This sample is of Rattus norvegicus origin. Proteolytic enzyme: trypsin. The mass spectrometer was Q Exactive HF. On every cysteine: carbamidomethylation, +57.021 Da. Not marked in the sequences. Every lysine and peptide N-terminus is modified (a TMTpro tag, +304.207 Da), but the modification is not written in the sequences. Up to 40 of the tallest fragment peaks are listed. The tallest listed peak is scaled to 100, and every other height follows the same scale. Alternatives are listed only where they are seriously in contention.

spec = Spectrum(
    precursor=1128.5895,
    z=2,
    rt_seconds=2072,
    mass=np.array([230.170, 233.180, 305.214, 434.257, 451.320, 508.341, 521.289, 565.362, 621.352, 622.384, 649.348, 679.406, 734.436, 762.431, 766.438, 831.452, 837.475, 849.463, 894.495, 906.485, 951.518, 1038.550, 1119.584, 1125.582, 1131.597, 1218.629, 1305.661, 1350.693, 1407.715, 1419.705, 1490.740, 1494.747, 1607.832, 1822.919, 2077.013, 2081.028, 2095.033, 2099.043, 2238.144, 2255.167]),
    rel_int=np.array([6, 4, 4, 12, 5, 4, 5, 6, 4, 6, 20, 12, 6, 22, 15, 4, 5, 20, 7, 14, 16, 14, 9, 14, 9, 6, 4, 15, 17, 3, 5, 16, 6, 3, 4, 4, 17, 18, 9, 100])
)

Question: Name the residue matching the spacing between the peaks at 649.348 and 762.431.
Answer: A residue mass of 113.084, that of leucine or isoleucine (L/I), matches the observed gap of 113.083.

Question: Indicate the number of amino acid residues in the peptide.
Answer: Number of residues: 19.

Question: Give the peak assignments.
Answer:
mz,ion
451.320,y1 +K
508.341,y2 +G
565.362,y3 +G
622.384,y4 +G
679.406,y5 +G
766.438,y6 +S
837.475,y7 +A
894.495,y8 +G
951.518,y9 +G
1038.550,y10 +S
1125.582,y11 +S
1350.693,y13 +PQ
1407.715,y14 +G
1494.747,y15 +S
1607.832,y16 +L
1822.919,y18 +SQ
434.257,b1 +E
521.289,b2 +S
649.348,b3 +Q
762.431,b4 +L
849.463,b5 +S
906.485,b6 +G
1131.597,b8 +PQ
1218.629,b9 +S
1305.661,b10 +S
1419.705,b12 +GG
1490.740,b13 +A
831.452,b5-H2O
621.352,a3
734.436,a4
1119.584,prec-H2O 2+
305.214,intact tag

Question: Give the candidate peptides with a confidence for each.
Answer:
#1 ESQLSGPQSSGGASGGGGK - confident